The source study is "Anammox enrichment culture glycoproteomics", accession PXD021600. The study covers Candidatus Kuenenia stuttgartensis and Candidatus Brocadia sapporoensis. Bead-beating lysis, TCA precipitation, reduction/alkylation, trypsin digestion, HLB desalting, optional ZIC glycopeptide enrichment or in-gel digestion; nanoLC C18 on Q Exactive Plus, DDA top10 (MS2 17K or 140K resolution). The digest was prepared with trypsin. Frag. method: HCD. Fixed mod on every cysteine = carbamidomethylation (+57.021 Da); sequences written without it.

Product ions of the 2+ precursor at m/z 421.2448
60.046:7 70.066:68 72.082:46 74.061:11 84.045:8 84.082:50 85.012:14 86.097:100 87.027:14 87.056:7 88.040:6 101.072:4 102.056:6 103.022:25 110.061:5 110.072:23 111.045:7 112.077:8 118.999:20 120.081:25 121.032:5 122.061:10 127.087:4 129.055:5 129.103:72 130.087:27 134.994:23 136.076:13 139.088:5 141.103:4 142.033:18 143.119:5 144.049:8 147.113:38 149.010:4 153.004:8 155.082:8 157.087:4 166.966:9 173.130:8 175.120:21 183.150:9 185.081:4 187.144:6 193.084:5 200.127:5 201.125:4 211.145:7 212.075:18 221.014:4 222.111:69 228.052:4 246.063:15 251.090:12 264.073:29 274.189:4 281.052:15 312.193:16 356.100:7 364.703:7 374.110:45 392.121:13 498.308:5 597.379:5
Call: LPLNDAAK
Confidence in the match: 0.90
PTMs: none | Molecular formula: C37H64N10O12 | Calculated mass: 840.4705 Da | Mass error: +5.4 ppm | Intensity explained: 37% | Backbone bonds with an ion: 3 of 7 | Protein: Putative sorbitol dehydrogenase (gutB, Q1Q2R9) | Residues: 314-321 | Order taken from the database: L3-A7
Interpreted peaks:
147.113,y1
364.703,y7^2+
211.145,b2
129.103,y1-H2O
130.087,y1-NH3
201.125,y2-NH3
183.150,a2
70.066,immonium P
84.082,immonium K-NH3
86.097,immonium L/I
87.056,immonium N
88.040,immonium D